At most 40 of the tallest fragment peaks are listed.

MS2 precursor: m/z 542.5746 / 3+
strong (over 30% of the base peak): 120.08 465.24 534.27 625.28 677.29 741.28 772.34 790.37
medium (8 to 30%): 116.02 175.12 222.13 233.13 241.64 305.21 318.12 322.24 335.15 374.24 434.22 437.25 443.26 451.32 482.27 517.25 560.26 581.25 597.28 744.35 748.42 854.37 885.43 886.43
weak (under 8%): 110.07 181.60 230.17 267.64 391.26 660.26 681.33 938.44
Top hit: [TMTpro]-C[Carbamidomethyl]C[Carbamidomethyl]FLC[Carbamidomethyl]M[Oxidation]VC[Carbamidomethyl]R
Match probability: 0.99
Mods: a TMTpro tag on the N-terminus, carbamidomethylation on C1, carbamidomethylation on C2, carbamidomethylation on C5, oxidation on M6 and carbamidomethylation on C8; Elemental formula: C59[13C]7H109N17[15N]2O18S5; Mass error: +2.6 ppm; Cleavages seen: 8 of 8; Observed mass: 1624.702 Da
Peak labels:
175.12  y1
335.15  y2
434.22  y3
581.25  y4
741.28  y5
854.37  y6
465.24  b1
625.28  b2
772.34  b3
885.43  b4
318.12  y2-NH3
517.25  y4-CH4SO
677.29  y5-CH4SO
790.37  y6-CH4SO
437.25  a1
597.28  a2
744.35  a3
120.08  F immonium
305.21  tag ion

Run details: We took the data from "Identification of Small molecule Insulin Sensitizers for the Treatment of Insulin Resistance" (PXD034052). Species of origin: Mus musculus. Recorded for this sample: multiplex: pooled TMTpro-16plex channels of mixed experimental conditions. The digesting enzyme was trypsin. Measured on Orbitrap Eclipse (HCD).